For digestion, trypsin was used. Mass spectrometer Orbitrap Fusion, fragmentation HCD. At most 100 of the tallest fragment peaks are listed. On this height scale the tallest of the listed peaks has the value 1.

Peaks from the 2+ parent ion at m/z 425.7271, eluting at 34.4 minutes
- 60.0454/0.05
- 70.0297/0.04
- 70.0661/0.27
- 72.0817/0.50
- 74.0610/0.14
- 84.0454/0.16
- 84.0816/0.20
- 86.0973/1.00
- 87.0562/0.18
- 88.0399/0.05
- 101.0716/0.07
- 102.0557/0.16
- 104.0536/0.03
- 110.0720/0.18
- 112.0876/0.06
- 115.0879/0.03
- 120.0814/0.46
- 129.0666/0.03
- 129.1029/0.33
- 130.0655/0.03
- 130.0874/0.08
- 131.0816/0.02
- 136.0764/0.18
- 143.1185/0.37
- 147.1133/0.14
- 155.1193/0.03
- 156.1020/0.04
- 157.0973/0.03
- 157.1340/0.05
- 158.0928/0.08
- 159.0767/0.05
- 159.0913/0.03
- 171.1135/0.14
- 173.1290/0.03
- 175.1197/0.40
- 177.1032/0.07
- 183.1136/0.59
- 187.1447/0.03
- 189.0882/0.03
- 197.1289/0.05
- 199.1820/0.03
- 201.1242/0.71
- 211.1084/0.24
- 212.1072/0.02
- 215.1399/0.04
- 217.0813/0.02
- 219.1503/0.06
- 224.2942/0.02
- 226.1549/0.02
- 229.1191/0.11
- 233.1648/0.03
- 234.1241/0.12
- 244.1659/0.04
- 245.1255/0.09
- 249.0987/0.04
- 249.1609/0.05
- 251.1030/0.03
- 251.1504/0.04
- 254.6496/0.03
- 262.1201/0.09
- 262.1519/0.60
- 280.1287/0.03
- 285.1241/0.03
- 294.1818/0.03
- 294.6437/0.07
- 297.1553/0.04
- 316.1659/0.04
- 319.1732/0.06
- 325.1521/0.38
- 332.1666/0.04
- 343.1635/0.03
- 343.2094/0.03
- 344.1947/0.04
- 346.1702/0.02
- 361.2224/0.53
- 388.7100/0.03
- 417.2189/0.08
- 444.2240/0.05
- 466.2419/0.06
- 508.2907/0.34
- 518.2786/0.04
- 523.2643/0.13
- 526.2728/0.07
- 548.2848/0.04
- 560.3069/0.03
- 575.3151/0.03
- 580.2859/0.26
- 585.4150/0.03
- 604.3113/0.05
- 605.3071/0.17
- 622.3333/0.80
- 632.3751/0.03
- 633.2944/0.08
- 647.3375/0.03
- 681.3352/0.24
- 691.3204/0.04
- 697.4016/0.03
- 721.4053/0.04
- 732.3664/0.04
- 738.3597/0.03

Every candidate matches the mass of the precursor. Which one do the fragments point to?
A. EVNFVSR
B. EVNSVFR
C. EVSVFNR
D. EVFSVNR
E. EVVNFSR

Best fit: A
How many b and y ions match? 9 for A, 7 for B, 4 for C, 4 for D and 6 for E.

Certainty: 0.99
Annotation: y1 175.1197, y2 262.1519, y3 361.2224, y4 508.2907, y4^2 254.6496, y5 622.3333, y6 721.4053, b2 229.1191, b3 343.1635, y1-17 158.0928, y2-17 245.1255, y3-18 343.2094, y3-17 344.1947, y5-17 605.3071, b2-18 211.1084, b3-18 325.1521, a1 102.0557, a2 201.1242, parent-17^2 417.2189, internal-NF-28 234.1241, internal-NF 262.1201, immonium S 60.0454, immonium V 72.0817, immonium E-18 84.0454, immonium N 87.0562, immonium R-17 112.0876, immonium F 120.0814